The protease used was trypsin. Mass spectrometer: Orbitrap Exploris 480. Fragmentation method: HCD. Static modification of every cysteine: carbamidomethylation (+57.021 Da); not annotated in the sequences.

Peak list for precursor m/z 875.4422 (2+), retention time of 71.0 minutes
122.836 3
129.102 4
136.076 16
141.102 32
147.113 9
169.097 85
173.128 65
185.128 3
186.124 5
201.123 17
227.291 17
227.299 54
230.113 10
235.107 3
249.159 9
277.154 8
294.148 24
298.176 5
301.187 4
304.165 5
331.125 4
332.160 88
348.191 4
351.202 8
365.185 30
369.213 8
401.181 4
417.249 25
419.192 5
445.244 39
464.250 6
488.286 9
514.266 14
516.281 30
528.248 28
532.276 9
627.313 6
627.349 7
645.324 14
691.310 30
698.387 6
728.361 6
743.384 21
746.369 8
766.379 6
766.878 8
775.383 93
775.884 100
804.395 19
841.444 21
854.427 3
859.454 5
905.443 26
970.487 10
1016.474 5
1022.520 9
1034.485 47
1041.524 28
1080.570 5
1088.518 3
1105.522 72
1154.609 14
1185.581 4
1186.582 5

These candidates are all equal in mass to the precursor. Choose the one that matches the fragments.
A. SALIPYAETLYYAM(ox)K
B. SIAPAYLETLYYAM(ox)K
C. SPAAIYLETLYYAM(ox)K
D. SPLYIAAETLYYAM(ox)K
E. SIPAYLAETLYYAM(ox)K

The answer is E.

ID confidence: firm
Peak labels:
mz,ion
129.102,y1-H2O
136.076,immonium Y
141.102,internal-PA-CO
147.113,y1
169.097,internal-PA
173.128,a2
185.128,internal-LA
201.123,b2
235.107,internal-AY
249.159,internal-YL-CO
277.154,internal-YL
294.148,y2
298.176,b3
301.187,y3-CH4SO
332.160,internal-PAY
348.191,internal-AYL
351.202,b4-H2O
365.185,y3
369.213,b4
445.244,internal-IPAY
464.250,y4-CH4SO
514.266,b5-H2O
516.281,internal-PAYLA
528.248,y4
532.276,b5
627.313,y5-CH4SO
627.349,b6-H2O
645.324,internal-PAYLAE
691.310,y5
698.387,b7-H2O
743.384,y13-CH4SO++
766.379,y13-H2O++
766.878,y13-H2O++ M+1
775.383,y13++
775.884,y13++ M+1
804.395,y6
841.444,y7-CH4SO
905.443,y7
970.487,y8-CH4SO
1016.474,y8-H2O
1034.485,y8
1041.524,y9-CH4SO
1105.522,y9
1154.609,y10-CH4SO